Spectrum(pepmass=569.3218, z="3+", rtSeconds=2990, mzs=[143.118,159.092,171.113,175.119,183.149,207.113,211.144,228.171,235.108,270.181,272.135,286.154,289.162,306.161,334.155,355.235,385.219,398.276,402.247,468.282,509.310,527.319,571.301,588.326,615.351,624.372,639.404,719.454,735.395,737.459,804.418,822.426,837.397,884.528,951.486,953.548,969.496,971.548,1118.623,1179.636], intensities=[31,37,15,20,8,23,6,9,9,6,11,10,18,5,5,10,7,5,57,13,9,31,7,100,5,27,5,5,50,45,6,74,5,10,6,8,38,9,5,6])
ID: GLVKEPIFSFWLNR
ID confidence: secure, 99%
Not ruled out: none found
Modified residues: none
Molecular formula: C83H124N20O19
Monoisotopic mass: 1704.9352 Da
Backbone bonds with an ion: 12 of 13
Neutral mass: 1704.944 Da
Order taken from the database: G1-L2
Fragment annotation: 175.119 is y_1; 289.162 is y_2; 402.247 is y_3; 588.326 is y_4; 735.395 is y_5; 822.426 is y_6; 969.496 is y_7; 1179.636 is y_9; 171.113 is b_2; 270.181 is b_3; 398.276 is b_4; 527.319 is b_5; 624.372 is b_6; 737.459 is b_7; 884.528 is b_8; 1118.623 is b_10; 272.135 is y_2-17; 385.219 is y_3-17; 571.301 is y_4-17; 286.154 is y_4-17^2; 804.418 is y_6-18; 951.486 is y_7-18; 509.310 is b_5-18; 953.548 is b_9-18; 143.118 is a_2; 183.149 is int PI-28; 207.113 is int FS-28; 211.144 is int PI; 228.171 is int VK; 235.108 is int FS; 306.161 is int FW-28; 334.155 is int FW; 468.282 is int KEPI; 159.092 is immonium W

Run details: Species of origin: Arabidopsis thaliana. The sample: strain: Columbia-0; material: germinating seeds; genotype: wild type; extract: total protein, chloroform/methanol precipitation, tryptic digest. Enzyme used for proteolysis: trypsin. Instrument and fragmentation method: Q Exactive HF, HCD.